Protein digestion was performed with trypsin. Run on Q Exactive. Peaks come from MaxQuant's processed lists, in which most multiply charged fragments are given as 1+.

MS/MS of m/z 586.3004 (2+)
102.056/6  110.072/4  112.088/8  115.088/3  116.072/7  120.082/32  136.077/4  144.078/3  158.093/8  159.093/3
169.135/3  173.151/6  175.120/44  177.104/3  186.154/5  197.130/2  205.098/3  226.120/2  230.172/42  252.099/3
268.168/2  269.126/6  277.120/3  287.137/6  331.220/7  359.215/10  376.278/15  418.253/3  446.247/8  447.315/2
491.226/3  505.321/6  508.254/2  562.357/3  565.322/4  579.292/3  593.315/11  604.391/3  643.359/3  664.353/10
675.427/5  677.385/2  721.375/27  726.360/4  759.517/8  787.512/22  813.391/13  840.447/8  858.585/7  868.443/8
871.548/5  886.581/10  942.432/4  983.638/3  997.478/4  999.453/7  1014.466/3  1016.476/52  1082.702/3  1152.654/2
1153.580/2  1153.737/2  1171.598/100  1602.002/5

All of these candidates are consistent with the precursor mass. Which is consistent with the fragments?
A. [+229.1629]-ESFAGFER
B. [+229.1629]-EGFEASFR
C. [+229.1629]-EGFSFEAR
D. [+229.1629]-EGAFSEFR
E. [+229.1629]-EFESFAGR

Candidate A: [+229.1629]-ESFAGFER.

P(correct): 0.99
Peak assignments:
- imm(E), 102.056
- imm(R-NH3), 112.088
- imm(F), 120.082
- y1-NH3, 158.093
- y1, 175.120
- whole tag, 230.172
- y2-NH3, 287.137
- a1, 331.220
- b1, 359.215
- a2, 418.253
- b2, 446.247
- y4-NH3, 491.226
- y4, 508.254
- a3, 565.322
- y5, 579.292
- b3, 593.315
- b4, 664.353
- b5, 721.375
- y6, 726.360
- y7, 813.391
- a6, 840.447
- b6, 868.443
- b7, 997.478
- prec, 1171.598